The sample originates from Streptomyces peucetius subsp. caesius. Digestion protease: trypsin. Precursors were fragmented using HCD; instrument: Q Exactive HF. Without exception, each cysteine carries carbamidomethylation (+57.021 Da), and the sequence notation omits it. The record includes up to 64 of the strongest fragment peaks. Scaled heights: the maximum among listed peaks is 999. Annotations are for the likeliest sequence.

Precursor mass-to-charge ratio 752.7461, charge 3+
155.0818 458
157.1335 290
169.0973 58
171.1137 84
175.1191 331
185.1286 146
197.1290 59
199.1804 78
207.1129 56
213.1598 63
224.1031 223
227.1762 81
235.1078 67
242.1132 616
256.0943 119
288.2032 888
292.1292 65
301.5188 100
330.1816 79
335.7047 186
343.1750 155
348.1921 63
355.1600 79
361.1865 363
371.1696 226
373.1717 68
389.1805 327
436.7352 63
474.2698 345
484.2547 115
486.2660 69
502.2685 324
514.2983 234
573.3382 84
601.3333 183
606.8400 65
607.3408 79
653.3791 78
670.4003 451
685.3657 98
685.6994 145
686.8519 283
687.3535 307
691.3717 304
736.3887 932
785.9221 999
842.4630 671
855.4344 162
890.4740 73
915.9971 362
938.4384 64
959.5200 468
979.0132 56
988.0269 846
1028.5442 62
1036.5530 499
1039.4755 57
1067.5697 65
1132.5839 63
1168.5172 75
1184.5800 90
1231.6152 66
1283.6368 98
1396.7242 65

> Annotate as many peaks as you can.
y1 +R	175.1191
y2 +I	288.2032
y4 +PE	514.2983
y5 +R	670.4003
y5 2+	335.7047
y7 2+ +SD	436.7352
y8 2+ +V	486.2660
y10 2+ +QL	606.8400
y11 2+ +C	686.8519
y12 2+ +V	736.3887
y13 2+ +V	785.9221
y14 2+ +L	842.4630
y15 2+ +F	915.9971
y16 2+ +S	959.5200
y17 2+ +G	988.0269
y18 2+ +P	1036.5530
y18 3+	691.3717
b2 +LA	185.1286
y5-NH3	653.3791
y7-NH3	855.4344
y17-H2O 2+	979.0132
a2	157.1335
int. PG	155.0818
int. AP	169.0973
int. SF-CO	207.1129
int. LV	213.1598
int. PGS-H2O	224.1031
int. SF	235.1078
int. PGS	242.1132
int. GSF	292.1292
int. SFL-H2O	330.1816
int. SFL	348.1921
int. PGSF	389.1805
int. PGSFL	502.2685
int. PGSFLV	601.3333
y10 2+ isotope	607.3408
y11 2+ isotope	687.3535

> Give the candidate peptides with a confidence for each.
LAPGSFLVVCQLVSDRPEIR
Assignment confidence: almost certain